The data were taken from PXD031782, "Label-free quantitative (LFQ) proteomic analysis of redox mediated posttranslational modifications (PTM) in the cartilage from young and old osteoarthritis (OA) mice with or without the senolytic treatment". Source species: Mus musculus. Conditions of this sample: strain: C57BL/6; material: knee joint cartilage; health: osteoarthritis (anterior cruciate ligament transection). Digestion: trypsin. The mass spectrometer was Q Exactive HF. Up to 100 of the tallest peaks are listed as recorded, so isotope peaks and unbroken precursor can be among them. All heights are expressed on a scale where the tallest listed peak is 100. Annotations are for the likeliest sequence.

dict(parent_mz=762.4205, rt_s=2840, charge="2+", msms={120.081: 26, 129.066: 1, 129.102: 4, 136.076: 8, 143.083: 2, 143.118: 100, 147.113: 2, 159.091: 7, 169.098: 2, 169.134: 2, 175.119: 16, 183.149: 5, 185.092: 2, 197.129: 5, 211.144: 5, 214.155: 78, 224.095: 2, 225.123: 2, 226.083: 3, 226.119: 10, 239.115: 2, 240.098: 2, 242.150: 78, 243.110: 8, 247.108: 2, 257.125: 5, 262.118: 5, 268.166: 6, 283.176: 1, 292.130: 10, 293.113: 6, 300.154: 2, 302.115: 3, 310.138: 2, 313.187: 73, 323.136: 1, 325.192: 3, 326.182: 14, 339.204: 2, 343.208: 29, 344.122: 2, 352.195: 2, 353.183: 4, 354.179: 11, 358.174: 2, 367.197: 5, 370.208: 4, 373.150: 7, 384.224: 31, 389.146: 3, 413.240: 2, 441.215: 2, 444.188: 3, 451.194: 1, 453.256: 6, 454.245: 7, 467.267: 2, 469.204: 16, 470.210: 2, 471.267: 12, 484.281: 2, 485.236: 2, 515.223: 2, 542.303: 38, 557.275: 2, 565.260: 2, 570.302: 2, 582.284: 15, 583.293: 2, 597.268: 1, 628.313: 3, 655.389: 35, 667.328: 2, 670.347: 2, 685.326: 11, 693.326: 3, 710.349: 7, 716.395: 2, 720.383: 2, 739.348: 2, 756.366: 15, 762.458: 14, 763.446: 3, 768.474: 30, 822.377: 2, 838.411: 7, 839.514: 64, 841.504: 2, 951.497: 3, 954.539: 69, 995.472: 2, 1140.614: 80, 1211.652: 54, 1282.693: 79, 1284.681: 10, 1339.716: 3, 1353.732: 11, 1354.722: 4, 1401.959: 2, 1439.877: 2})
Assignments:
143.083: AA internal
143.118: a1
159.091: imm W
169.098: PA internal
175.119: y1
214.155: a2
226.119: QP internal
242.150: b2
300.154: DAL internal
302.115: WD internal
313.187: b3
326.182: y3-NH3
343.208: y3
373.150: AWD internal
384.224: b4
413.240: DALI internal
444.188: AAWD internal
453.256: y4-H2O
454.245: y4-NH3
471.267: y4
542.303: y5
570.302: b5
655.389: y6
685.326: b6
756.366: b7
768.474: y7
839.514: y8
954.539: y9
1140.614: y10
1211.652: y11
1282.693: y12
1353.732: y13
Peptide call: [+57.0215]-LAAAWDALIAQPAR
Match confidence: 0.80
Could also be: -